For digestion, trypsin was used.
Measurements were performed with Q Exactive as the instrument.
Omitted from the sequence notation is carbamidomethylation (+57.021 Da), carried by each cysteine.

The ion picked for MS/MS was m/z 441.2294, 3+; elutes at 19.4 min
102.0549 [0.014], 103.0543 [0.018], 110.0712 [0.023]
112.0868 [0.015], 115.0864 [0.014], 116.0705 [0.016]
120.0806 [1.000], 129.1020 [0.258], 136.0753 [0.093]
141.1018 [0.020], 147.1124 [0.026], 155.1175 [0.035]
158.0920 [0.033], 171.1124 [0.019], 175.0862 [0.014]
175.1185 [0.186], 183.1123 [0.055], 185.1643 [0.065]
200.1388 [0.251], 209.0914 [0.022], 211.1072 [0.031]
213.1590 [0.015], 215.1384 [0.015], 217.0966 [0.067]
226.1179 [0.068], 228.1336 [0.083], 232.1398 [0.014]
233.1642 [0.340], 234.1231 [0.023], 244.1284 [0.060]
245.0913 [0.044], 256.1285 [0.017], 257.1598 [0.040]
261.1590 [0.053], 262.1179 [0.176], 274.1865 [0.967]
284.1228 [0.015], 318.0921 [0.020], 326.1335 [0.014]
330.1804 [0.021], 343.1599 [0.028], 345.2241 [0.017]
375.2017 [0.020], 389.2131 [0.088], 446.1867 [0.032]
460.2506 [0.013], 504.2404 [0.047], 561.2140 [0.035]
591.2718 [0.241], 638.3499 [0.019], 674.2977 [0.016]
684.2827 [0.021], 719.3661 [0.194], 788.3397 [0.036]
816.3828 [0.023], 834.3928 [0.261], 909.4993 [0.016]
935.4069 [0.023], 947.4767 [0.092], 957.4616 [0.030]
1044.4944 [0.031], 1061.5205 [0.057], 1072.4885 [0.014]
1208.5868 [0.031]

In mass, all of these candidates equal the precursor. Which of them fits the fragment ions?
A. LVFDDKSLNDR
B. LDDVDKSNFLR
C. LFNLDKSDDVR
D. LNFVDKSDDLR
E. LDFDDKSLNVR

Candidate C: LFNLDKSDDVR. b and y ions matched: 3 for A, 2 for B, 12 for C, 5 for D and 3 for E.

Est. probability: 99%
Assigned peaks:
m/z 112.09: Imm-R-NH3
m/z 120.08: Imm-F
m/z 158.09: y1-NH3
m/z 175.12: y1
m/z 200.14: int NL-CO
m/z 228.13: int NL
m/z 233.16: a2
m/z 234.12: int FN-CO
m/z 244.13: int DK
m/z 257.16: y2-NH3
m/z 261.16: b2
m/z 262.12: int FN
m/z 274.19: y2
m/z 318.09: int SDD
m/z 343.16: int NLD
m/z 375.20: b3
m/z 389.21: y3
m/z 446.19: int DKSD
m/z 504.24: y4
m/z 591.27: y5
m/z 719.37: y6
m/z 816.38: y7-H2O
m/z 834.39: y7
m/z 947.48: y8
m/z 1044.49: y9-NH3
m/z 1061.52: y9
m/z 1208.59: y10